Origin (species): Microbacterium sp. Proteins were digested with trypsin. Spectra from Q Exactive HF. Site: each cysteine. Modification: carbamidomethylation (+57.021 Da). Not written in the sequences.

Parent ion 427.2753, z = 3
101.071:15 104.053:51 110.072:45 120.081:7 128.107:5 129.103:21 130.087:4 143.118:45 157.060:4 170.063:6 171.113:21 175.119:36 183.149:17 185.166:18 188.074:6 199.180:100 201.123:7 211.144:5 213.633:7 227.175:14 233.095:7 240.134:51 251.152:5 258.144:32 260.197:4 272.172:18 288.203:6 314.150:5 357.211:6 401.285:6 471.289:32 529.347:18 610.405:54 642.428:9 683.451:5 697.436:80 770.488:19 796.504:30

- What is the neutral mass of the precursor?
  Evaluating 3 × (m/z − 1.00728) gives 1278.804 Da.

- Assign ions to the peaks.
  199.180 -> a2 | 697.436 -> y6 | 610.405 -> y5 | 240.134 -> int(LGS-H2O) | 143.118 -> int(LG-CO) | 175.119 -> y1 | 258.144 -> int(LGS) | 796.504 -> y7 | 171.113 -> int(LG) | 272.172 -> y2 | 183.149 -> int(PL-CO) | 227.175 -> b2 | 201.123 -> int(SL) | 357.211 -> int(GSLV) | 211.144 -> int(PL)

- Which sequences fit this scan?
  LLGSLVSPLKPR (confidence 0.99)
Probably co-isolated: MELHQLQILR, 3+, precursor 427.58. Ions: 288.203 -> y2 | 401.285 -> y3 | 529.347 -> y4 | 642.428 -> y5 | 770.488 -> y6